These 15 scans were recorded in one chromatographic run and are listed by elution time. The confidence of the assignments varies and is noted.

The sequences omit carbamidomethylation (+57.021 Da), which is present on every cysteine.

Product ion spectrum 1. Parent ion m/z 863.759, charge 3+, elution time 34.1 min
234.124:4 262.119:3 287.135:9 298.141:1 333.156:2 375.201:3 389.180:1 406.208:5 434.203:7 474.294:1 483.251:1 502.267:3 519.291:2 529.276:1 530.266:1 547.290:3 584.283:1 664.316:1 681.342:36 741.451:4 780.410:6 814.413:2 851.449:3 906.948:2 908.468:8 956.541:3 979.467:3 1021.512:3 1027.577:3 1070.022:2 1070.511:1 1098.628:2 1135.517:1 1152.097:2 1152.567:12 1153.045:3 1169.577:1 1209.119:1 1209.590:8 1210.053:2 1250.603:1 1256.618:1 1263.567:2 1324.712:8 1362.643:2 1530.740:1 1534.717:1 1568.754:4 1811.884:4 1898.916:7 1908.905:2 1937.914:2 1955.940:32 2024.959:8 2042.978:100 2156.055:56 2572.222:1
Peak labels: y5 584.28 | y6 +P 681.34 | y7 +V 780.41 | y8 +A 851.45 | y9 +G 908.47 | y12 +GGF 1169.58 | y13 +S 1256.62 | y16 +PQS 1568.75 | y18 +SR 1811.88 | y19 +S 1898.92 | y20 +G 1955.94 | y21 +S 2042.98 | y22 +L 2156.06 | b3 +TAN 287.14 | b4 +F 434.20 | b5 +L 547.29 | b10 1021.51 | b16 1534.72 | b20 1908.91 | y6-17 664.32 | y12-17 1152.57 | y20-18 1937.91 | y21-18 2024.96 | y22-17^2 1070.02 | b5-18 529.28 | b5-17 530.27 | a4 406.21 | a5 519.29 | int(NF-28) 234.12 | int(NF) 262.12 | int(ANF) 333.16 | int(NFL) 375.20
Shortlist:
- TANFLSGSSRPQSSGGFGAVPTNHGR	moderate
Neutral mass: 2588.255 Da

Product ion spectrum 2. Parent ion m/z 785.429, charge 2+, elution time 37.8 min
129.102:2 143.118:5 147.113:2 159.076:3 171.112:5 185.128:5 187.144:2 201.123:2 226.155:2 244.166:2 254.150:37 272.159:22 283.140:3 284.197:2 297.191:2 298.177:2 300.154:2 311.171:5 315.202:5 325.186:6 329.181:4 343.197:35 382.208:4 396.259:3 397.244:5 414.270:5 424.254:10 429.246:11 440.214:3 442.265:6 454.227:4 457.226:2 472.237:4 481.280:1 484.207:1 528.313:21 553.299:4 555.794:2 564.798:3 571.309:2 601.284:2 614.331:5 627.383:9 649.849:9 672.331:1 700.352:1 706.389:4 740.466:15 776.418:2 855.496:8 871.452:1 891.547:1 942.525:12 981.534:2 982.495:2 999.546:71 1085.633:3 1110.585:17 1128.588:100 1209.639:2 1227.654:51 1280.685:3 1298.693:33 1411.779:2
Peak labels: -
Shortlist: no peptide assigned
Neutral mass: 1568.843 Da

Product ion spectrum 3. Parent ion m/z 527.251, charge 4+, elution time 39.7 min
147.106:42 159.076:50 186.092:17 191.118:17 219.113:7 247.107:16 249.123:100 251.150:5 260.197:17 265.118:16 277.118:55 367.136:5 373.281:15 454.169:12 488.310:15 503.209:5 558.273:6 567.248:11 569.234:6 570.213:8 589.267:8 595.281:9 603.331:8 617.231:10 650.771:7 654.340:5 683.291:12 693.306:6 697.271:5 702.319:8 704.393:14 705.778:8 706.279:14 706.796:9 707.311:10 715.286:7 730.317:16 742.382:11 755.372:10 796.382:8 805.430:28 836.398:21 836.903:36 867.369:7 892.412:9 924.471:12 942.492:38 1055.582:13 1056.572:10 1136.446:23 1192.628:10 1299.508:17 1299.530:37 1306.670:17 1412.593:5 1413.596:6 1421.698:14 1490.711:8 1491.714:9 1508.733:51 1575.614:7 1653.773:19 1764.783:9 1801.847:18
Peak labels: y2 +IK 260.20 | y3 +L 373.28 | y4 +D 488.31 | y5 +D 603.33 | y6 +T 704.39 | y7 +T 805.43 | y8 +H 942.49 | y9 +I 1055.58 | y10 +H 1192.63 | y11 +N 1306.67 | y12 +D 1421.70 | y13 +S 1508.73 | y14^2 +Y 836.40 | b2 +SA 159.08 | b15^2 867.37 | y8-18 924.47 | y13-18 1490.71 | y13-17 1491.71 | y14-18 1653.77 | y15-17^2 892.41 | int(DNH) 367.14 | int(SDNH) 454.17 | y14^2 13C 836.90
Shortlist:
- SAFEYSDNHIHTTDDLIK	very high
Modifications: none
Calculated mass: 2104.9702 Da
Backbone bonds with an ion: 14 of 17
Protein: Peptide hydrolase (SMACR_01126, A0A8S8ZU21)
Neutral mass: 2104.975 Da
Termini: one end was not made by the enzyme
Residues whose order the peaks leave open: S1-A2, F3-E4, I17-K18

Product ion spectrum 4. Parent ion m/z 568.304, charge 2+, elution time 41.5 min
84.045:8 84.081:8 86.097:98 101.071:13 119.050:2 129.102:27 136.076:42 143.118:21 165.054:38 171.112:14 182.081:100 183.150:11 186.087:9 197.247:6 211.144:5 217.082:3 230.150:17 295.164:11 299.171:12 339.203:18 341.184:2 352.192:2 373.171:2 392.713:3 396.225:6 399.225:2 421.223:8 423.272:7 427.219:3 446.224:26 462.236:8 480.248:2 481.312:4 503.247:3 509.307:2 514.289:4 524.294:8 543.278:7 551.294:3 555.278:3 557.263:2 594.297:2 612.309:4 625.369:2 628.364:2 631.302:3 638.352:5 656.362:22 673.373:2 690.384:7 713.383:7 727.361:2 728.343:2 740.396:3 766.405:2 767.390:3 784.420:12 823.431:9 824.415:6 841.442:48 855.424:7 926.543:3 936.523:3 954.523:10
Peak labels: y1 +Y 182.08 | y2 +L 295.16 | y3 +G 352.19 | y4 +Q 480.25 | y6 +PI 690.38 | b2 +TK 230.15 | b4 +TD 446.22 | b5 +P 543.28 | b6 +I 656.36 | b7 +Q 784.42 | b7^2 392.71 | b8 +G 841.44 | b8^2 421.22 | b9 +L 954.52 | y4-18 462.24 | b6-18 638.35 | b7-18 766.41 | b7-17 767.39 | b8-18 823.43 | b8-17 824.42 | b9-18 936.52 | a6 628.36 | int(GL-28) 143.12 | int(GL) 171.11 | int(PI-28) 183.15 | int(QG) 186.09 | int(PI) 211.14 | int(TD) 217.08 | int(IQG) 299.17 | int(PIQ) 339.20 | int(PIQG) 396.23 | int(TDPI) 427.22 | int(PIQGL) 509.31 | Imm-Q-17 84.05 | Imm-K-17 84.08 | Imm-L/I 86.10 | Imm-Q 101.07 | Imm-Y 136.08
Shortlist:
- TKTDPIQGLY	very high
Modifications: none
Calculated mass: 1134.5921 Da
Backbone bonds with an ion: 7 of 9
Protein: Uncharacterized protein (SMACR_07978, A0A8S8ZTL5)
Neutral mass: 1134.593 Da
Termini: one end was not made by the enzyme
Residues whose order the peaks leave open: T1-K2, T3-D4

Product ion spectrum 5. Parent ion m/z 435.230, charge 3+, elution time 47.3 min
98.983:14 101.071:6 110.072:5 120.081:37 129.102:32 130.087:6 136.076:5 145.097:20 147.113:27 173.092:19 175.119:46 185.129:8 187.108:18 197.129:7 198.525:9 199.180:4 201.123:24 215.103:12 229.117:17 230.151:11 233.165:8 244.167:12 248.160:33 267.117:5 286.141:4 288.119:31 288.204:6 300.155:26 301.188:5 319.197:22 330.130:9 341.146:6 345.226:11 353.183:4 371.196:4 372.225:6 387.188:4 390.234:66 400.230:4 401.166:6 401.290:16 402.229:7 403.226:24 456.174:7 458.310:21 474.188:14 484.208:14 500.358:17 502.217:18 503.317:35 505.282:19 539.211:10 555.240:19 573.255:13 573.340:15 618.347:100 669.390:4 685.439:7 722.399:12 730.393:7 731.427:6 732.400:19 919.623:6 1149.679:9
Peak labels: y1 +K 147.11 | y2 +T 248.16 | y3 +A 319.20 | y4 +A 390.23 | y5 +I 503.32 | y6 +D 618.35 | y7 +L 731.43 | b2 +TA 173.09 | b3 +D 288.12 | b4 +V 387.19 | b5 +D 502.22 | b6 +A 573.26 | y1-18 129.10 | y1-17 130.09 | y2-18 230.15 | y3-18 301.19 | y4-18 372.23 | y4-17^2 187.11 | b5-18 484.21 | b6-18 555.24 | a2 145.10 | int(AL) 185.13 | int(LD-28) 201.12 | int(DV) 215.10 | int(LD) 229.12 | int(ADV) 286.14 | int(DAL) 300.16 | int(DVD) 330.13 | int(ADVD) 401.17
Shortlist:
- TADVDALDIAATK	very high
Modifications: none
Calculated mass: 1302.6667 Da
Backbone bonds with an ion: 11 of 12
Protein: Large ribosomal subunit protein uL23 N-terminal domain-containing protein (SMACR_07091, A0A8S8ZJ41)
Neutral mass: 1302.668 Da
Termini: one end was not made by the enzyme
Residues whose order the peaks leave open: T1-A2

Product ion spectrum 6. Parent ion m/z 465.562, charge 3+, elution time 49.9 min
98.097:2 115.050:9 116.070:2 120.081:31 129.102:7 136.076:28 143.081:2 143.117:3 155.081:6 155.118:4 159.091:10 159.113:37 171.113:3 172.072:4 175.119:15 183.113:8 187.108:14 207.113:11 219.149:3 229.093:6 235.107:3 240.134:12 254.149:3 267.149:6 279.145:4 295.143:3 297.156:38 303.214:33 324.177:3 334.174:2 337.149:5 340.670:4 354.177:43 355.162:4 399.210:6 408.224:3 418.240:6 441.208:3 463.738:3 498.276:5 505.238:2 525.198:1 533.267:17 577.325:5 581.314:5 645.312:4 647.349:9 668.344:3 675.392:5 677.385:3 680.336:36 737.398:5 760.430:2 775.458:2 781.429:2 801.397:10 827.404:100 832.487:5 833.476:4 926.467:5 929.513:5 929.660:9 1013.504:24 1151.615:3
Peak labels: y1 +R 175.12 | y2 +K 303.21 | y3 +D 418.24 | y4 +D 533.27 | y5 +F 680.34 | y5^2 340.67 | y6 +F 827.40 | y7 +V 926.47 | y7^2 463.74 | y8 +S 1013.50 | b2 +GG 115.05 | int(GI-28) 143.12 | int(SV-28) 159.11 | int(GI) 171.11 | int(SV) 187.11 | int(FF-28) 267.15 | int(FF) 295.14 | int(SVF) 334.17 | int(N[-17.0265]GIS) 355.16 | int(FFDD) 525.20 | Imm-F 120.08
Shortlist:
- GGN[-17.0265]GISVFFDDKR	low
Neutral mass: 1393.664 Da

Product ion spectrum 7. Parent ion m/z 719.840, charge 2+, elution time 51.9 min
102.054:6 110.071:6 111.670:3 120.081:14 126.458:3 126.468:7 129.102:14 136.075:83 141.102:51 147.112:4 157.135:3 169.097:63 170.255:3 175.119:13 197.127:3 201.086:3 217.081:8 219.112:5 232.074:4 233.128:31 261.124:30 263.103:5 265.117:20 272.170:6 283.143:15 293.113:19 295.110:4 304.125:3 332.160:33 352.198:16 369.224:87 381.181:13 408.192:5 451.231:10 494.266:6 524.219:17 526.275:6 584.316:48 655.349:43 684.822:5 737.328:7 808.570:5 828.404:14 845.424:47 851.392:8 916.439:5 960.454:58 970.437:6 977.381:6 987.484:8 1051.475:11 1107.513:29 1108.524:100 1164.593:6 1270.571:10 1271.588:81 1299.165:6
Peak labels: y1 +R 175.12 | y2 +P 272.17 | y3 +P 369.22 | y5 +SQ 584.32 | y6 +A 655.35 | y7 +W[+3.9949] 845.42 | y8 +D 960.45 | y9 +F 1107.51 | y10 +Y 1270.57 | b2 +AP 169.10 | b3 +Y 332.16 | y3-17 352.20 | y7-17 828.40 | a2 141.10 | int(PY-28) 233.13 | int(PY) 261.12 | int(FD) 263.10 | int(PYF) 408.19 | Imm-F 120.08 | Imm-Y 136.08
Shortlist:
- APYFDW[+3.9949]ASQPPR	high
Modifications: oxidation to kynurenine on W6
Calculated mass: 1437.6677 Da
Backbone bonds with an ion: 9 of 11
Protein: tyrosinase (SMACR_01459, A0A8S8ZTB1)
Neutral mass: 1437.665 Da
Residues whose order the peaks leave open: A1-P2, S8-Q9

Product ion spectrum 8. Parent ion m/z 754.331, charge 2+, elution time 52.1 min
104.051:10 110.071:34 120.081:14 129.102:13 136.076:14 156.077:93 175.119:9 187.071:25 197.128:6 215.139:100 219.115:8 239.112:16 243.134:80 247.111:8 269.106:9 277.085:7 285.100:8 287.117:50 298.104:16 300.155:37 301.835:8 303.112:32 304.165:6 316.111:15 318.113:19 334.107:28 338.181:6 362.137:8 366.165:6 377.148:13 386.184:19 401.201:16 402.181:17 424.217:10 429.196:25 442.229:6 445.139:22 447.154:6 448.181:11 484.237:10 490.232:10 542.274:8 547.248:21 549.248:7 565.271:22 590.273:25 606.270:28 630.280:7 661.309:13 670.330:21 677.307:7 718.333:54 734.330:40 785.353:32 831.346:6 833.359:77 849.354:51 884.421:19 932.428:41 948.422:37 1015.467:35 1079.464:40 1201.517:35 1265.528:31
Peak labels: y1 +H 156.08 | y2 +M[+15.9949] 303.11 | y3 +V 402.18 | y4 +F 549.25 | y5 +G 606.27 | y6 +A 677.31 | y7 +G 734.33 | y8 +D 849.35 | y9 +V 948.42 | y10 +M 1079.46 | y12 +GE 1265.53 | b2 +LE 243.13 | b3 +G 300.16 | b4 +E 429.20 | y2-64 239.11 | y2-18 285.10 | y3-64 338.18 | y5-64 542.27 | y7-64 670.33 | y8-64 785.35 | y9-64 884.42 | y10-64 1015.47 | a2 215.14 | a4 401.20 | int(EG) 187.07 | int(VM[+15.9949]-28) 219.12 | int(VM[+15.9949]) 247.11 | int(GFV) 304.17 | int(GEM) 318.11 | int(EGEM) 447.15 | Imm-M 104.05 | Imm-H 110.07 | Imm-F 120.08
Shortlist:
- LEGEMVDGAGFVM[+15.9949]H	high
Modifications: oxidation on M13
Calculated mass: 1506.6483 Da
Backbone bonds with an ion: 12 of 13
Protein: FAD dependent oxidoreductase domain-containing protein (SMACR_02862, A0A8S8ZS38)
Neutral mass: 1506.647 Da
Termini: one end was not made by the enzyme
Residues whose order the peaks leave open: L1-E2

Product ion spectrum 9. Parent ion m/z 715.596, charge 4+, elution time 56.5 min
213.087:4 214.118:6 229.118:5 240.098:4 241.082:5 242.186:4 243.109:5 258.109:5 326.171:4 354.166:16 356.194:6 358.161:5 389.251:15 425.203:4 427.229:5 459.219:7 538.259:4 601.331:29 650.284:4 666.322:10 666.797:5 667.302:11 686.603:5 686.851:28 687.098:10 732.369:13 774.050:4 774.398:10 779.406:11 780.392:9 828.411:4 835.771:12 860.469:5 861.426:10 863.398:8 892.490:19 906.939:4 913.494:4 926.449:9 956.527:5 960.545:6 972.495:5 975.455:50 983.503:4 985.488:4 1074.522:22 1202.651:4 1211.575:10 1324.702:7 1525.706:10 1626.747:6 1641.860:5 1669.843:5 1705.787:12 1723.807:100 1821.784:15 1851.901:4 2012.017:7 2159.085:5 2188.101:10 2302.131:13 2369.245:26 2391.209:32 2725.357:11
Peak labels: y3 +LTR 389.25 | y5 +PD 601.33 | y6 +M 732.37 | y7 +E 861.43 | y8 +N 975.46 | y9 +V 1074.52 | y10 +H 1211.58 | y16 1821.78 | b2 +QE 258.11 | y14-98 1525.71 | y15-98 1626.75 | y16-98 1723.81 | y17-98 1851.90 | y17-98^2 926.45 | y22-98 2391.21 | b2-18 240.10 | b2-17 241.08 | b3-17 354.17 | b4-17 425.20 | b5-18 538.26 | b6-18 666.32 | b6-17 667.30 | b7-18 779.41 | b7-17 780.39 | b8-18 892.49 | int(PD) 213.09 | int(VN) 214.12 | int(DL) 229.12 | int(LK) 242.19 | int(NQ) 243.11 | int(PDL) 326.17 | int(NQL) 356.19 | int(LANQ) 427.23
Shortlist:
- QELANQLLKPTAS[+79.9663]SSHVNEMPDLTR	low
- QELANQLLKPTASS[+79.9663]SHVNEMPDLTR	very low
- QELANQLLKPTASSS[+79.9663]HVNEMPDLTR	very low
- QELANQLLKPT[+79.9663]ASSSHVNEMPDLTR	very low
Localization is not certain.
Protein: Protein BZZ1 (SMACR_03228, A0A8S8ZU97)
Neutral mass: 2858.355 Da

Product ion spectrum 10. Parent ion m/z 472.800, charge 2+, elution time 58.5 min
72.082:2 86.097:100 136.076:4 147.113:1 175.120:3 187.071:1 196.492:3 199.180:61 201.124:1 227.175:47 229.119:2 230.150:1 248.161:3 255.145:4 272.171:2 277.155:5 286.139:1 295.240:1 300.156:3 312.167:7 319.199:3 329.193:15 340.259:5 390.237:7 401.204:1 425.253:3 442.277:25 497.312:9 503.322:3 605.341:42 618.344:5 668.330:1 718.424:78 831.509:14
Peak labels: y1 +R 175.12 | y2 +P 272.17 | y3 +G 329.19 | y4 +L 442.28 | y5 +Y 605.34 | y6 +L 718.42 | y7 +L 831.51 | b2 +IL 227.18 | b3 +L 340.26 | b4 +Y 503.32 | y2-17 255.15 | y3-17 312.17 | y4-17 425.25 | a2 199.18 | int(LY) 277.16 | int(LLY) 390.24 | Imm-L/I 86.10 | Imm-Y 136.08
Shortlist:
- ILLYLGPR	very high
Modifications: none
Calculated mass: 943.5855 Da
Backbone bonds with an ion: 7 of 7
Protein: Glutathione S-transferase (SMACR_12864, A0A8S8ZIX0)
Neutral mass: 943.585 Da
Termini: one end was not made by the enzyme
Residues whose order the peaks leave open: none

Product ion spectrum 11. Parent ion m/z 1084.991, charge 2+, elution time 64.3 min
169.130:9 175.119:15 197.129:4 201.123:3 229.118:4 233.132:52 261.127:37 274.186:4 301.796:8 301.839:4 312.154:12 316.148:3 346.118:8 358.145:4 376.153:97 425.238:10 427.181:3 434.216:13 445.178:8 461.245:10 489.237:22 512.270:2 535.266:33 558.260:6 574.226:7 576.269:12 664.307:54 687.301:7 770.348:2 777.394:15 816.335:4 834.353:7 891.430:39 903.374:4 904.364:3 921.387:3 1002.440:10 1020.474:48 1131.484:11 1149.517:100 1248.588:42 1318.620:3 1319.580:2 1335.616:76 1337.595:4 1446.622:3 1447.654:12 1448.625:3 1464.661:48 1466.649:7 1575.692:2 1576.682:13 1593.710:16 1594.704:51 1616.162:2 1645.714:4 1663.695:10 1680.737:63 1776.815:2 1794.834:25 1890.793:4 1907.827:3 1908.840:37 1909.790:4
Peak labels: y1 +R 175.12 | y2 +V 274.19 | y3 +C 434.22 | y4 +T 535.27 | y5 +E 664.31 | y6 +I 777.39 | y7 +N 891.43 | y10 +VEE 1248.59 | y11 +S 1335.62 | y12 +E 1464.66 | y13 +E 1593.71 | y14 +S 1680.74 | y16 +DL 1908.84 | b2 +M[+15.9949]I 261.13 | b3 +D 376.15 | b4 +L 489.24 | b5 +S 576.27 | b7 +EE 834.35 | b8 +S 921.39 | y13-18 1575.69 | y13-17 1576.68 | y14-17 1663.70 | b2-64 197.13 | b3-64 312.15 | b3-18 358.15 | b4-64 425.24 | b5-64 512.27 | b5-18 558.26 | b6-18 687.30 | b7-18 816.34 | b8-18 903.37 | b9-18 1002.44 | b10-18 1131.48 | a2 233.13 | a4 461.25 | int(LS) 201.12 | int(ID) 229.12 | int(DLS) 316.15
Shortlist:
- M[+15.9949]IDLSEESVEENIETCVR	very high
Modifications: oxidation on M1
Calculated mass: 2167.9613 Da
Backbone bonds with an ion: 14 of 17
Protein: Fructose-bisphosphate aldolase (SMACR_08213, A0A8S8ZDL3)
Neutral mass: 2167.967 Da
Termini: one end was not made by the enzyme
Residues whose order the peaks leave open: M1-I2, V9-E11

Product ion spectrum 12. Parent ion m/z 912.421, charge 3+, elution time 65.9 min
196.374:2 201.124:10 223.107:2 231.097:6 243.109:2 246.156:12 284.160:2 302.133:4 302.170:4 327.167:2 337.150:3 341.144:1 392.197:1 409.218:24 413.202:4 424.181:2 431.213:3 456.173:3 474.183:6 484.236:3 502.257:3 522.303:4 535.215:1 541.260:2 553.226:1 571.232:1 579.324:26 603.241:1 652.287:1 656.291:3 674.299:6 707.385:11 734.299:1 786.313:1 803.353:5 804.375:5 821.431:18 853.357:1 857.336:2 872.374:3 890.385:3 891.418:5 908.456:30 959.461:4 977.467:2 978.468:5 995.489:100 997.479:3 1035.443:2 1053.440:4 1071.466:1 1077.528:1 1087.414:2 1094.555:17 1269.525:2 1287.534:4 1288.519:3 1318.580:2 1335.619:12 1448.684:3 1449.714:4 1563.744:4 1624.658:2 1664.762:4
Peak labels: y2 +AR 246.16 | y3 +Y 409.22 | y4 +L 522.30 | y5 +G 579.32 | y6 +Q 707.39 | y7 +N 821.43 | y8 +S 908.46 | y9 +S 995.49 | y10 +V 1094.56 | y13 +D[-18.0106]GS 1335.62 | y15 +DL 1563.74 | b2 +TV 201.12 | b3 +T 302.17 | b4 +E 431.21 | b5 +A 502.26 | b7 +GD 674.30 | b10 +FSY 1071.47 | b12 +TD 1287.53 | y3-17 392.20 | y9-18 977.47 | y9-17 978.47 | y10-17 1077.53 | b3-18 284.16 | b4-18 413.20 | b5-18 484.24 | b6-18 541.26 | b7-18 656.29 | b8-18 803.35 | b9-18 890.39 | b10-18 1053.44 | b12-18 1269.53 | int(TE) 231.10 | int(NQ) 243.11 | int(TEA) 302.13 | int(D[-18.0106]GSV) 341.14
Shortlist:
- TVTEAGDFSYTDLD[-18.0106]GSVSSNQGLYAR	moderate
- TVTEAGDFSYTDLDGS[-18.0106]VSSNQGLYAR	very low
Localization is not certain.
Protein: Phosphoglucomutase (SMACR_04221, A0A8S8ZTC5)
Neutral mass: 2734.241 Da

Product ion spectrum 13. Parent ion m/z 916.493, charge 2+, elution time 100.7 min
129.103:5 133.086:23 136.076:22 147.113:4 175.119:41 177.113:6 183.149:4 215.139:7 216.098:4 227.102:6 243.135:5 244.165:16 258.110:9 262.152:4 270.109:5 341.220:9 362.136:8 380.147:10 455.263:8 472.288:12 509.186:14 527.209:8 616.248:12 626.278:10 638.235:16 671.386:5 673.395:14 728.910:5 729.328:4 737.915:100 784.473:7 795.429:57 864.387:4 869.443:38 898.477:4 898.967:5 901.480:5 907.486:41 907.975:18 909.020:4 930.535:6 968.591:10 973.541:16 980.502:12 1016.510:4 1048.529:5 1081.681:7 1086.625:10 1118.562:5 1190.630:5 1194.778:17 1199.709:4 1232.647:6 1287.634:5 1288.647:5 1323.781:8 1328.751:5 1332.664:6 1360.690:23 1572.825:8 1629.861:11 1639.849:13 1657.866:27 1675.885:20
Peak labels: y1 +R 175.12 | y2 +S 262.15 | y4 +PL 472.29 | y6 +AQ 671.39 | y7 +L 784.47 | y9 +AI 968.59 | y10 +L 1081.68 | y11 +I 1194.78 | y12 +E 1323.78 | y14^2 +D[+21.9819]E 795.43 | b2 +IE 243.14 | b3 +D[+21.9819] 380.15 | b4 +E 509.19 | b5 +E 638.24 | b7 +IL 864.39 | b9 +AI 1048.53 | b11 +LA 1232.65 | b12 +Q 1360.69 | b15 +PLS 1657.87 | y4-17 455.26 | y14-17 1572.83 | b3-18 362.14 | b15-18 1639.85 | a2 215.14 | precursor-18^2 907.49 | precursor-17^2 907.98
Shortlist:
- IEDEEILAILAQPLSR and a sodium ion in place of a proton (+21.982 Da), position not fixed by the fragments	high
Protein: Curved DNA-binding protein (SMACR_01860, A0A8S8ZYR5)
Neutral mass: 1830.971 Da

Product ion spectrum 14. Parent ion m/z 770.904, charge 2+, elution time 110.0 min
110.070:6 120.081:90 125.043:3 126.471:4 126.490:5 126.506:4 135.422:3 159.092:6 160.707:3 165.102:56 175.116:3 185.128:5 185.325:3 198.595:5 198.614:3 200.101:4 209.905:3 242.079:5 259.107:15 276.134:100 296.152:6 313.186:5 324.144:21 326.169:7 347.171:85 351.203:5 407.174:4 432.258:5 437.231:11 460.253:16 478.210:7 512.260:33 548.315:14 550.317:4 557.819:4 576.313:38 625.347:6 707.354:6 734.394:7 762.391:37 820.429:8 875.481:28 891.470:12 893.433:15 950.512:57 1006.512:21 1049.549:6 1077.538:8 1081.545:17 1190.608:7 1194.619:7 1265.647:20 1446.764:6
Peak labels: y4 512.26 | y5 +L 625.35 | y8 +PDI 950.51 | y9 +M 1081.55 | y10 +L 1194.62 | y11 +A 1265.65 | b2 +FQ 276.13 | b3 +A 347.17 | b4 +L 460.25 | b2-17 259.11 | a4 432.26 | precursor-17^2 762.39 | int(AL) 185.13 | int(QA) 200.10 | int(HW-28) 296.15 | int(QAL) 313.19 | int(HW) 324.14 | int(PDI) 326.17 | int(LHW) 437.23 | int(PDILH) 576.31 | Imm-H 110.07 | Imm-F 120.08 | Imm-W 159.09
Shortlist:
- FQALMPDILHWLG	very high
Modifications: none
Calculated mass: 1539.7908 Da
Backbone bonds with an ion: 6 of 12
Protein: GTP cyclohydrolase II (SMACR_07018, A0A8S8ZCW7)
Neutral mass: 1539.793 Da
Termini: one end was not made by the enzyme
Residues whose order the peaks leave open: F1-Q2, P6-I8, H10-G13

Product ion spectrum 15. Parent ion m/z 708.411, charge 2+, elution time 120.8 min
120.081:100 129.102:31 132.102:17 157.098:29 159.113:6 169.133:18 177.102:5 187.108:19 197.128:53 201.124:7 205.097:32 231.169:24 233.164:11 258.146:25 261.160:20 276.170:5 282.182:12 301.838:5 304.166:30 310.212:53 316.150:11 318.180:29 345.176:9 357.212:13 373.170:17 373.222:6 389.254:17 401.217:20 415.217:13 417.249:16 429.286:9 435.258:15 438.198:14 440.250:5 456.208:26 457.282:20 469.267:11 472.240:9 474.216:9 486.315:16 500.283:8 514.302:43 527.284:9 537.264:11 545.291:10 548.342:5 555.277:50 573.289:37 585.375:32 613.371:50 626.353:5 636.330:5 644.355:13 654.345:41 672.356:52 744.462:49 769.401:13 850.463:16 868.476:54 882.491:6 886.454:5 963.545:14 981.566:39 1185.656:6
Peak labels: y1 +L 132.10 | y2 +V 231.17 | y4 +FG 435.26 | y5 +I 548.34 | y7 +PV 744.46 | b2 +VS 187.11 | b4 +LD 415.22 | b6 +TG 573.29 | b7 +V 672.36 | b8 +P 769.40 | b9 +V 868.48 | b10 +I 981.57 | b12 +FG 1185.66 | y4-18 417.25 | b3-18 282.18 | b6-18 555.28 | b7-18 654.35 | b9-18 850.46 | b10-18 963.55 | a2 159.11 | a6 545.29 | a7 644.36 | int(GV-28) 129.10 | int(GV) 157.10 | int(VP-28) 169.13 | int(FG-28) 177.10 | int(VP) 197.13 | int(SL) 201.12 | int(FG) 205.10 | int(IF-28) 233.16 | int(TGV) 258.15 | int(IF) 261.16 | int(FGV) 304.17 | int(PVI) 310.21 | int(SLD) 316.15 | int(IFG) 318.18 | int(DTGV) 373.17 | int(PVIF) 457.28 | int(PVIFG) 514.30 | int(PVIFGV) 613.37 | Imm-F 120.08
Shortlist:
- VSLDTGVPVIFGVL	very high
Modifications: none
Calculated mass: 1414.8072 Da
Backbone bonds with an ion: 9 of 13
Protein: 6,7-dimethyl-8-ribityllumazine synthase (SMACR_04237, A0A8S8ZM58)
Neutral mass: 1414.807 Da
Termini: one end was not made by the enzyme
Residues whose order the peaks leave open: V1-S2, L3-D4, T5-G6, F11-G12

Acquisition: Organism(s): Sordaria macrospora. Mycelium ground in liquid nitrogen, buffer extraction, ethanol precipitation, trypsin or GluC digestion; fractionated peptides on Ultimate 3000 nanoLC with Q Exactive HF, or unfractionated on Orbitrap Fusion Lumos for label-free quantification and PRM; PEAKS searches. The proteins underwent trypsin digestion.